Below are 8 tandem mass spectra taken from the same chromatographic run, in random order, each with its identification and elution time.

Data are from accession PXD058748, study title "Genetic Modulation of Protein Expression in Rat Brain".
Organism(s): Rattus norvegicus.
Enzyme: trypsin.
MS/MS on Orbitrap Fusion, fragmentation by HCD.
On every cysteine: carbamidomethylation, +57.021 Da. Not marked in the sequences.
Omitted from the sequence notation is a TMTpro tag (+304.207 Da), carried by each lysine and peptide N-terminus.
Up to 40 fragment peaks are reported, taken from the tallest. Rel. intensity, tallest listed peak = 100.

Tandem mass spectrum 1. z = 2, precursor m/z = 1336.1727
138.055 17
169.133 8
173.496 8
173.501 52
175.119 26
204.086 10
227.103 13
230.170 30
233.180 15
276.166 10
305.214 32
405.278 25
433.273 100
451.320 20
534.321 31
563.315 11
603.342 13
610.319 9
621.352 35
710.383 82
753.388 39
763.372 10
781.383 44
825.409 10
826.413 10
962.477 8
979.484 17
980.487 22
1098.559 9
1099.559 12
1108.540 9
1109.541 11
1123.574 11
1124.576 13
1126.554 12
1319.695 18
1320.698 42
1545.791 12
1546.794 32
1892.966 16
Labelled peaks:
175.119 y1
276.166 y2
563.315 y5
710.383 y6
825.409 y7
1123.574 y10
1319.695 y12
1545.791 y14
433.273 b1
534.321 b2
621.352 b3
781.383 b4
979.484 b6
1126.554 b7
603.342 b3-H2O
763.372 b4-H2O
1108.540 b7-H2O
405.278 a1
753.388 a4
1098.559 a7
227.103 internal-PE
610.319 internal-PVGQLD
305.214 tag ion
826.413 y7 13C
1099.559 a7 13C
1109.541 b7-H2O 13C
1124.576 y10 13C
Candidates:
- QTSCPTFPEPVGQLDFSTVTR, almost certain, 99%
RT (min): 89.0

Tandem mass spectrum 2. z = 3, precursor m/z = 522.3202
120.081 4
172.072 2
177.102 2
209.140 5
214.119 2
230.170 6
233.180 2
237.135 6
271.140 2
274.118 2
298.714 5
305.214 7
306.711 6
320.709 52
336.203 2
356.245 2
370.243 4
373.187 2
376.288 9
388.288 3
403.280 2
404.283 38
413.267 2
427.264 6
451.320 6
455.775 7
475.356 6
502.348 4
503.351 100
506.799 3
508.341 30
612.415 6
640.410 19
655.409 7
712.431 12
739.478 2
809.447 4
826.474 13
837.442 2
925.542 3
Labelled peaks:
451.320 y1
508.341 y2
655.409 y3
712.431 y4
826.474 y5
925.542 y6
404.283 b1
503.351 b2
640.410 b3
320.709 b3++
739.478 b4
370.243 b4++
427.264 b5++
455.775 b6++
809.447 y5-NH3
376.288 a1
475.356 a2
612.415 a3
172.072 internal-NG
209.140 internal-VH-CO
214.119 internal-VN
237.135 internal-VH
271.140 internal-VNG
336.203 internal-VHV
120.081 imm. F
305.214 tag ion
Candidates:
- VVHVNGFGK, almost certain, 99%
RT (min): 46.1

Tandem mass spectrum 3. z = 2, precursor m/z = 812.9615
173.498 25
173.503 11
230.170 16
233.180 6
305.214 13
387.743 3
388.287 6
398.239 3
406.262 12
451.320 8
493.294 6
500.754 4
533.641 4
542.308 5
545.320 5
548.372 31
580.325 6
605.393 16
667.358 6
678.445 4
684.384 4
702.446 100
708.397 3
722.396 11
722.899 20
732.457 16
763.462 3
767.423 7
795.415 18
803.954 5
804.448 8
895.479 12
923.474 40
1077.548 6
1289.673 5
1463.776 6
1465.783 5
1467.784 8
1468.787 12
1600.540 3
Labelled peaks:
451.320 y1
548.372 y2
605.393 y3
702.446 y4
406.262 b1
493.294 b2
580.325 b3
667.358 b4
795.415 b5
923.474 b6
1077.548 b8
767.423 a5
895.479 a6
803.954 prec-H2O++
804.448 prec-NH3++
305.214 tag ion
Candidates:
- TSSSQQPGPK, almost certain, 99%
RT (min): 15.7

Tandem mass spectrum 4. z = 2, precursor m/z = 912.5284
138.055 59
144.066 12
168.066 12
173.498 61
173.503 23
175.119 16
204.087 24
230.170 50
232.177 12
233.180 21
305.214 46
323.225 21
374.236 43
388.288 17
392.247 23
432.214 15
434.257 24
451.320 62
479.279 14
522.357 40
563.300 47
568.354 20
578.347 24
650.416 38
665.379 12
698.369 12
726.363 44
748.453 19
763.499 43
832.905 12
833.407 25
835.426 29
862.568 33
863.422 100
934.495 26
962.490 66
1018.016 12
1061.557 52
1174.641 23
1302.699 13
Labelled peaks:
451.320 y1
522.357 y2
650.416 y3
763.499 y4
862.568 y5
434.257 b1
563.300 b2
726.363 b3
863.422 b4
962.490 b5
1061.557 b6
1174.641 b7
1302.699 b8
698.369 a3
835.426 a4
934.495 a5
305.214 tag ion
Candidates:
- EEYHVVIQAK, almost certain, 99%
RT (min): 43.8

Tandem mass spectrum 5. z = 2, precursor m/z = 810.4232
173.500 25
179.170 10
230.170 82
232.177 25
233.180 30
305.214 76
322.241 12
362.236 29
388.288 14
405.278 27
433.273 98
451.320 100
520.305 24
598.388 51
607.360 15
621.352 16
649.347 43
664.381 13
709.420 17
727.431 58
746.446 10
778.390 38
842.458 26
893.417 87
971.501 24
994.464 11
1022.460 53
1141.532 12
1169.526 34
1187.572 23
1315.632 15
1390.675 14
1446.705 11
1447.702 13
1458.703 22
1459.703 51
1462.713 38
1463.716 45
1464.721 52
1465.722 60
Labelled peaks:
451.320 y1
598.388 y2
727.431 y3
842.458 y4
971.501 y5
1187.572 y7
433.273 b1
520.305 b2
649.347 b3
778.390 b4
893.417 b5
1022.460 b6
1169.526 b7
709.420 y3-H2O
405.278 a1
621.352 a3
994.464 a6
1141.532 a7
305.214 tag ion
Candidates:
- QSEEDEFK, almost certain, 99%
RT (min): 30.0

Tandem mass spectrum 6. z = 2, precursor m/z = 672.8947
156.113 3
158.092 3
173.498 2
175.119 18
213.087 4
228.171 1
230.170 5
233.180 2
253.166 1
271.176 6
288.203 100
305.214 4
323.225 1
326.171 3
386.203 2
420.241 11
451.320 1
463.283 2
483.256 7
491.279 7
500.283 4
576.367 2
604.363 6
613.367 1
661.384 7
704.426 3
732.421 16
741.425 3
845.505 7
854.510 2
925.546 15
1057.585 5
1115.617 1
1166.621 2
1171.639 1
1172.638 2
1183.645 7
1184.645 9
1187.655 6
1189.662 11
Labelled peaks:
175.119 y1
288.203 y2
500.283 y4
613.367 y5
741.425 y7
854.510 y8
925.546 y9
420.241 b1
491.279 b2
604.363 b3
661.384 b4
732.421 b5
845.505 b6
1057.585 b8
158.092 y1-NH3
271.176 y2-NH3
386.203 y3-NH3
483.256 y4-NH3
576.367 a3
704.426 a5
213.087 internal-PD
326.171 internal-LPD
305.214 tag ion
Candidates:
- DALGALPDLR, almost certain, 99%
RT (min): 69.7

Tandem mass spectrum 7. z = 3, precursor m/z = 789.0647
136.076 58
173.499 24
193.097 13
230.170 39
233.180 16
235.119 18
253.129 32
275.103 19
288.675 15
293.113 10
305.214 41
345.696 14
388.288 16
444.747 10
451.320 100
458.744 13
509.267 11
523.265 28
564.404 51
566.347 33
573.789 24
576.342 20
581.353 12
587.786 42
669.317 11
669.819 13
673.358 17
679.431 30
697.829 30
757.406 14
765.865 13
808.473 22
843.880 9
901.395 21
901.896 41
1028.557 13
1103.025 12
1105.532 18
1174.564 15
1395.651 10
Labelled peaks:
451.320 y1
564.404 y2
679.431 y3
808.473 y4
1028.557 y6
576.342 b2
288.675 b2++
345.696 b3++
458.744 b5++
523.265 b6++
1174.564 b7
587.786 b7++
669.317 b8++
697.829 b9++
843.880 b11++
901.395 b12++
673.358 b3-NH3
275.103 internal-EY-H2O
293.113 internal-EY
136.076 imm. Y
305.214 tag ion
669.819 b8++ 13C
901.896 b12++ 13C
Candidates:
- RDNPEEEYGYEDLK, almost certain, 99%
RT (min): 45.5

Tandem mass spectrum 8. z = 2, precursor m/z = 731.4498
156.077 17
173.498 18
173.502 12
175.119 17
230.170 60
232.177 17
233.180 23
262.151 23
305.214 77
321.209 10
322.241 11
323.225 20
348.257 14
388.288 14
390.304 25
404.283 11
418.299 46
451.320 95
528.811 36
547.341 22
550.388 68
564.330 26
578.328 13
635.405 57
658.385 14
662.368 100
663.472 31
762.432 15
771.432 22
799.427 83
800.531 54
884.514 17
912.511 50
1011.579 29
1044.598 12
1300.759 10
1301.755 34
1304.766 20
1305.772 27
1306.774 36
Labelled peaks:
451.320 y1
550.388 y2
663.472 y3
800.531 y4
1044.598 y6
418.299 b1
547.341 b2
662.368 b3
799.427 b4
912.511 b5
1011.579 b6
390.304 a1
771.432 a4
884.514 a5
305.214 tag ion
Candidates:
- IEDHIVK, almost certain, 99%
RT (min): 38.7